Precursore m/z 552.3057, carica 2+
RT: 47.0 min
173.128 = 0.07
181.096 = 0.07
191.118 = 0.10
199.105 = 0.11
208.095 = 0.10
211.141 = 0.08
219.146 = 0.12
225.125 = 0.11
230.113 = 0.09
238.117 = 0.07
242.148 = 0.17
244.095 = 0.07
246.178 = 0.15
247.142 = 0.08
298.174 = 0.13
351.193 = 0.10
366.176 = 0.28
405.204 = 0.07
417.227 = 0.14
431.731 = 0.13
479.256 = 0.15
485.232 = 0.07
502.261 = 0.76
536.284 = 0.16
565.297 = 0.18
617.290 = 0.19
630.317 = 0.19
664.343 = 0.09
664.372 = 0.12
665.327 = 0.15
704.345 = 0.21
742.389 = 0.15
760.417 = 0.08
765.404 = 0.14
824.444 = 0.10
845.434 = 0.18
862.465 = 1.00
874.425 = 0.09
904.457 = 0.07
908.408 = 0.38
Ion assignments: 246.178 y(2) +VK; 565.297 y(5) +FGD; 664.372 y(6) +V; 765.404 y(7) +T; 862.465 y(8) +P; 431.731 y(8)++; 242.148 b(2) +IQ; 845.434 y(8)-NH3; 225.125 b(2)-NH3; 298.174 internal-PTV; 502.261 internal-PTVFG; 617.290 internal-PTVFGD
Ranked matches:
- IQPTVFGDVK, probability 99%
PTMs: none
Molecular formula: C51H82N12O15
Calculated monoisotopic mass: 1102.6023 Da
Share of listed intensity explained: 48%
Bonds covered: 5 of 9
Protein match: Aldehyde dehydrogenase, mitochondrial (Aldh2, P11884)
Residues: 400-409

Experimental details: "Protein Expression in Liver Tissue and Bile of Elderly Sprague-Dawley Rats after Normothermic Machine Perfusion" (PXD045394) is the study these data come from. Species of origin: Rattus norvegicus. Sample conditions: strain: Sprague-Dawley; material: liver tissue. The proteins underwent trypsin digestion. Instrument of acquisition: impact II.